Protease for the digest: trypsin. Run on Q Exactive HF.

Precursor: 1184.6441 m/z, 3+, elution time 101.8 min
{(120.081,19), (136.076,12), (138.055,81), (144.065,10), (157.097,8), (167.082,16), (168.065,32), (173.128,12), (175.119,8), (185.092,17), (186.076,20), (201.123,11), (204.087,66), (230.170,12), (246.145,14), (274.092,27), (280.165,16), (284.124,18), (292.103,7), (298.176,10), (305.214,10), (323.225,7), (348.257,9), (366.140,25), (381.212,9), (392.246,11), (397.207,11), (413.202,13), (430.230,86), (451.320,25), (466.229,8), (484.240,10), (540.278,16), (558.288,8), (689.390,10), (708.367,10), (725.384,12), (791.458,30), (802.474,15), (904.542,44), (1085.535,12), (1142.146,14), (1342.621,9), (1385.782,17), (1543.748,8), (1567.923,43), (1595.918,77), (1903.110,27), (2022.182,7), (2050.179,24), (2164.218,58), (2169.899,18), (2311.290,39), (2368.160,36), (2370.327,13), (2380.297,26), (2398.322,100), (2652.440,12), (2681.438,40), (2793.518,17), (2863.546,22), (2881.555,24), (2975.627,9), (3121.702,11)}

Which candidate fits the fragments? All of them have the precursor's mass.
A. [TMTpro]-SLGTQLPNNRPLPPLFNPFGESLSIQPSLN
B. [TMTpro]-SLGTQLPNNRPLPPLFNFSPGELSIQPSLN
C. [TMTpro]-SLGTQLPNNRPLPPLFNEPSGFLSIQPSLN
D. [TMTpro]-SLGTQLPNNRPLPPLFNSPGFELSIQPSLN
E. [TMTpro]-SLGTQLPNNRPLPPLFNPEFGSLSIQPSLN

Best fit: B

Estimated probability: 99%
Fragment ions: imm F (120.081), internal SP-CO (157.097), internal SP-H2O (167.082), internal LS-CO (173.128), internal SP (185.092), internal LS (201.123), y2 (246.145), internal PSL-H2O (280.165), internal PGE (284.124), internal PSL (298.176), intact tag (305.214), b1 (392.246), internal PGEL (397.207), y4-NH3 (413.202), y4 (430.230), internal PGELS (484.240), y5-H2O (540.278), y5 (558.288), b5 (791.458), b6 (904.542), b10 (1385.782), a12 (1567.923), b12 (1595.918), b15 (1903.110), a16 (2022.182), b16 (2050.179), b17 (2164.218), b18 (2311.290), a19 (2370.327), b19-H2O (2380.297), b19 (2398.322), b22 (2681.438), b24-H2O (2863.546), b24 (2881.555)